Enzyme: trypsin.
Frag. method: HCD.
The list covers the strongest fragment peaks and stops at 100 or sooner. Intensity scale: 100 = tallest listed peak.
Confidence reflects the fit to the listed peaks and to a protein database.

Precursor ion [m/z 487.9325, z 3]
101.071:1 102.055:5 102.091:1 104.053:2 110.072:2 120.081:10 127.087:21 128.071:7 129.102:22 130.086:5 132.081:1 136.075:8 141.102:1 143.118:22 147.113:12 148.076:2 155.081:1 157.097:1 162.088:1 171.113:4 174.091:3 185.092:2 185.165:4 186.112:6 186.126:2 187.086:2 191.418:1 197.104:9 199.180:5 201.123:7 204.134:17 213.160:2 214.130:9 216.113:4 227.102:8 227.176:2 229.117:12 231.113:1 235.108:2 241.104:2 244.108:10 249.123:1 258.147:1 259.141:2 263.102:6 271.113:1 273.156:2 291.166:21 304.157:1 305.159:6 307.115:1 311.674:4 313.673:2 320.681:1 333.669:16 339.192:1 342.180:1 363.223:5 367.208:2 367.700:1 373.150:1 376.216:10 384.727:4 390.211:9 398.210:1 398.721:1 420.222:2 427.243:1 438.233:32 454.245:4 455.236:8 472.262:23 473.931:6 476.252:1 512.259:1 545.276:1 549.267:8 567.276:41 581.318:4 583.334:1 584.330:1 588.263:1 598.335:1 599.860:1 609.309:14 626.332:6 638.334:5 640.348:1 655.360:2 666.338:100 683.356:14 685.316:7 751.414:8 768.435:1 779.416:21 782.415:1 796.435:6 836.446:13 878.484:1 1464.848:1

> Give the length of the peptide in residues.
It contains 14 residues.

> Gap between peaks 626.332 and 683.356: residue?
The gap is 57.024, which matches glycine (G), residue mass 57.021.

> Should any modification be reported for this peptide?
Yes, as follows: carbamylation on K6.

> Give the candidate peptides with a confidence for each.
GRPSGK[Carbamyl]GIVEFSGK (confidence 98%)

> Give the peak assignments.
666.34: y6
567.28: y5
438.23: y4
143.12: int(GI-CO)
129.10: y1-H2O
291.17: y3
779.42: y7
204.13: y2
333.67: b7-NH3 2+
609.31: b6-NH3
683.36: b7
836.45: y8
229.12: int(VE)
147.11: y1
120.08: immonium F
214.13: b2
197.10: b2-NH3
390.21: y7 2+
455.24: b5
549.27: y5-H2O
201.12: int(VE-CO)
626.33: b6
305.16: b6-NH3 2+
796.44: b8
102.06: immonium E
130.09: y1-NH3
171.11: int(GI)
185.17: int(IV-CO)
420.22: y4-H2O
185.09: int(PS)
213.16: int(IV)
273.16: y3-H2O
235.11: int(FS)
655.36: a7
313.67: b6 2+
342.18: b7 2+
878.48: b9-NH3
598.34: a6
157.10: int(PS-CO)
398.21: b4
398.72: b8 2+

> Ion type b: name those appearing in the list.
b2, b4, b5, b6, b7 and b8.

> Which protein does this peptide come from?
Non-POU domain-containing octamer-binding protein (NONO, Q15233), residues 185 to 198.

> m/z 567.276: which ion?
Ion y5 is the peak at m/z 567.276: the last 5 residues (EFSGK), charge 1+.